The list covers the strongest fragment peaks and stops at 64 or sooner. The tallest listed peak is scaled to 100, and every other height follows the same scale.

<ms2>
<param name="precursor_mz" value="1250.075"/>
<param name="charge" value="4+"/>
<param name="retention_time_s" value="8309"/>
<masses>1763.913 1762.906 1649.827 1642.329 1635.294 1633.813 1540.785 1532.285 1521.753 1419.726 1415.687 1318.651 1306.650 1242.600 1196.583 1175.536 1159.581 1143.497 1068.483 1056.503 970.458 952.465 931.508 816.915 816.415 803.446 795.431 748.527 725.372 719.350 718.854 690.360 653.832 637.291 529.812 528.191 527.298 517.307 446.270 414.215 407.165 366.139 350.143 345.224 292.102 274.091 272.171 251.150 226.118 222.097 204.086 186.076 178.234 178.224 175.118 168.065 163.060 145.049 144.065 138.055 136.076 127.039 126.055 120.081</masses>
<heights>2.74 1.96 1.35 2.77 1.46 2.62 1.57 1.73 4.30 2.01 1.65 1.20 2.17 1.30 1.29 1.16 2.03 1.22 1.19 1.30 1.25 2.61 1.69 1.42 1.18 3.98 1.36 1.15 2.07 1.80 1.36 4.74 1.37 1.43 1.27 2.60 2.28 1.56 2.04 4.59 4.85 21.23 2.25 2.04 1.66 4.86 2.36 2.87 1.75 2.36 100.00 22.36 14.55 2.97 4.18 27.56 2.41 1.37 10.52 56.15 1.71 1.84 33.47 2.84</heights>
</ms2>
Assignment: IHYLYLQNNFITELPVESFQNATGLR plus an N-glycan near 1915 Da; its composition is open, taking the precursor as the M+2 isotope peak - fairly high
Peak identities: 204.09 is HexNAc | 138.06 is HexNAc fragment | 168.07 is HexNAc-2H2O | 186.08 is HexNAc-H2O | 366.14 is HexHexNAc | 144.07 is HexNAc fragment | 690.36 is b5 | 414.22 is b3 | 175.12 is y1 | 803.45 is b6 | 251.15 is b2 | 120.08 is F immonium | 1642.33 is Y1 2+ | 1763.91 is b14 iso1 | 528.19 is Hex2HexNAc | 527.30 is b4 | 1306.65 is b10 | 446.27 is y4 | 345.22 is y3 | 1159.58 is b9 | 1419.73 is b11 | 1762.91 is b14 | 136.08 is Y immonium | 931.51 is b7 | 1540.79 is Y0 2+ | 517.31 is y5 | 816.92 is b13-NH3 2+ | 653.83 is b10 2+ | 1649.83 is b13 | 1318.65 is y12 | 816.42 is b13-H2O 2+

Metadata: The origin of the sample is Homo sapiens. Recorded for this sample: material: annulus fibrosus; treatment: ex vivo explant culture with heavy arginine and lysine in hypoxia (1% oxygen); time: 7 days; medium: arginine- and lysine-free alpha-MEM with 10% dialysed FBS, Arg6 and Lys4. The protease here was trypsin. The spectra come from Orbitrap Fusion Lumos, and fragmentation was by HCD.